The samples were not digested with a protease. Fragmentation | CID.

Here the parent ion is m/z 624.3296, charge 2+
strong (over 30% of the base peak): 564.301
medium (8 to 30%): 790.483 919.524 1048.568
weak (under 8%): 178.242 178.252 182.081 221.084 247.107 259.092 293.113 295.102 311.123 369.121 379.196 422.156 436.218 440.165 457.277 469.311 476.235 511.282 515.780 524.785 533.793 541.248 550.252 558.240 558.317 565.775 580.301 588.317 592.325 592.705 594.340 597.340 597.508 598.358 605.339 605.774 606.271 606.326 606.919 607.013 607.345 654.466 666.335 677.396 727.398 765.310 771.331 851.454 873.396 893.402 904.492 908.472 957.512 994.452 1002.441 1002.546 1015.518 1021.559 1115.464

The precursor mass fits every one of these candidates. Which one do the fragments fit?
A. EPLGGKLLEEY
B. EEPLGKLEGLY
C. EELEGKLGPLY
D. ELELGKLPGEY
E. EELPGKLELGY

It's A: EPLGGKLLEEY.

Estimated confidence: confident, 99%
Ion assignments: {"182.081": "y1", "311.123": "y2", "440.165": "y3", "666.335": "y5", "851.454": "y7", "908.472": "y8", "1021.559": "y9", "511.282": "y9++", "533.793": "b10++", "293.113": "y2-H2O", "422.156": "y3-H2O", "379.196": "b4-H2O", "436.218": "b5-H2O", "677.396": "b7-H2O", "790.483": "b8-H2O", "919.524": "b9-H2O", "1048.568": "b10-H2O", "524.785": "b10-H2O++"}
Another precursor seems to contribute: FPEEFDKTSF (2+), giving b6 765.310, y7 873.396, b7 893.402, b8 994.452, y8 1002.441